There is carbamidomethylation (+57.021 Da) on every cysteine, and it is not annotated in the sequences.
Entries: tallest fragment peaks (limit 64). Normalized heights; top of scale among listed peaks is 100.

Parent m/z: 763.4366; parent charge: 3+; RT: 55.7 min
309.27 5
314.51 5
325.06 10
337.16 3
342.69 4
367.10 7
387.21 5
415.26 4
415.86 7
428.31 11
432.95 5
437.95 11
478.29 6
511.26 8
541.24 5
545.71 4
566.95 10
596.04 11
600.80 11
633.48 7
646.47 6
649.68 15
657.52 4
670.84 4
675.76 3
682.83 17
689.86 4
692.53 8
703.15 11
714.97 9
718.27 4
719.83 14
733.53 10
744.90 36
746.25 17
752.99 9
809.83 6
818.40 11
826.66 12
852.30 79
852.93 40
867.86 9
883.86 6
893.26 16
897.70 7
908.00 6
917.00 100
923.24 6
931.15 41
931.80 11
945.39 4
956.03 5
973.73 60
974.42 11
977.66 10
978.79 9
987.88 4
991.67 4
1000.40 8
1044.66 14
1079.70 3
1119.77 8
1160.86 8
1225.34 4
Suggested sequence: EAAALEPDLSSIHLALGNLLLK 98%
Molecular formula: C103H174N26O32 | Calculated monoisotopic mass: 2287.2787 Da | Explained intensity: 37% | Bond coverage: 7 of 21 | From protein: Tetratricopeptide repeat protein (C8U37_10775, A0A2T5ILK3) | Position in protein: 302-323 | Organism: Trichococcus patagoniensis | Residues whose order the peaks leave open: E1-A2, P7-L9, S11-L16, G17-K22
Assigned peaks:
309.27 5 ?
314.51 5 ?
325.06 10 b(4)-H2O+
337.16 3 ?
342.69 4 ?
367.10 7 ?
387.21 5 ?
415.26 4 ?
415.86 7 ?
428.31 11 a(5)+
432.95 5 ?
437.95 11 ?
478.29 6 ?
511.26 8 ?
541.24 5 ?
545.71 4 ?
566.95 10 ?
596.04 11 ?
600.80 11 ?
633.48 7 ?
646.47 6 y(12)++
649.68 15 y(18)+++
657.52 4 y(6)+
670.84 4 ?
675.76 3 ?
682.83 17 ?
689.86 4 y(13)++
692.53 8 ?
703.15 11 ?
714.97 9 ?
718.27 4 ?
719.83 14 ?
733.53 10 ?
744.90 36 ?
746.25 17 ?
752.99 9 ?
809.83 6 ?
818.40 11 ?
826.66 12 ?
852.30 79 y(16)++
852.93 40 ?
867.86 9 ?
883.86 6 ?
893.26 16 ?
897.70 7 ?
908.00 6 ?
917.00 100 y(17)++
923.24 6 ?
931.15 41 ?
931.80 11 ?
945.39 4 ?
956.03 5 ?
973.73 60 y(18)++
974.42 11 ?
977.66 10 ?
978.79 9 ?
987.88 4 ?
991.67 4 ?
1000.40 8 ?
1044.66 14 y(20)++
1079.70 3 ?
1119.77 8 ?
1160.86 8 ?
1225.34 4 ?

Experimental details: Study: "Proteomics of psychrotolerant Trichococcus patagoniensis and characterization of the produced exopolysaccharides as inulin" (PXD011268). The sample under study is from Trichococcus patagoniensis. Conditions of this sample: strain: DSM 18806T; material: cells; treatment: growth at 30 °C; extract: French press lysate, in-gel tryptic digest; fraction: gel slice b. The digesting enzyme was trypsin. The spectra come from LTQ Orbitrap, and fragmentation was by CID. Fragment masses are of low resolution, good to about 0.5 m/z.